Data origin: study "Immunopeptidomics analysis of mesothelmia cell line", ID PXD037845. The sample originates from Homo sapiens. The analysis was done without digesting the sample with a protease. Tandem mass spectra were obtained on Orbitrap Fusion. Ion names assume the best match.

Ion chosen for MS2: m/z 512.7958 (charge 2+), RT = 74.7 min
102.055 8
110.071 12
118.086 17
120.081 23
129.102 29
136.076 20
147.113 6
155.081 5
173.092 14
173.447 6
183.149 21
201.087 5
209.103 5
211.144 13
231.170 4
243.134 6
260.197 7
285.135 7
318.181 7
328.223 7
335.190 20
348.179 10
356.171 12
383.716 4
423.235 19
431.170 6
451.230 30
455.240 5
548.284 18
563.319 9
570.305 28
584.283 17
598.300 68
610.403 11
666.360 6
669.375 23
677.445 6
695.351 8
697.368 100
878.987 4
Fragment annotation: 118.09 y1 | 231.17 y2 | 328.22 y3 | 243.13 b2 | 451.23 b4 | 598.30 b5 | 697.37 b6 | 423.24 a4 | 570.31 a5 | 669.38 a6 | 173.09 int(EA-CO) | 183.15 int(PL-CO) | 201.09 int(EA) | 209.10 int(AH) | 211.14 int(PL) | 285.14 int(HF) | 356.17 int(AHF) | 455.24 int(AHFV) | 102.06 imm E | 110.07 imm H | 120.08 imm F
ID: LEAHFVPLV
Est. probability: 0.99
Runners-up: none close
Elemental formula: C50H77N11O12 | Share of listed intensity explained: 68% | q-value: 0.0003 | Protein match: Serine/threonine-protein phosphatase 2A 65 kDa regulatory subunit A alpha isoform (PPP2R1A, P30153) | Species: Homo sapiens | Observed mass: 1023.577 Da | Order taken from the database: L1-E2, A3-H4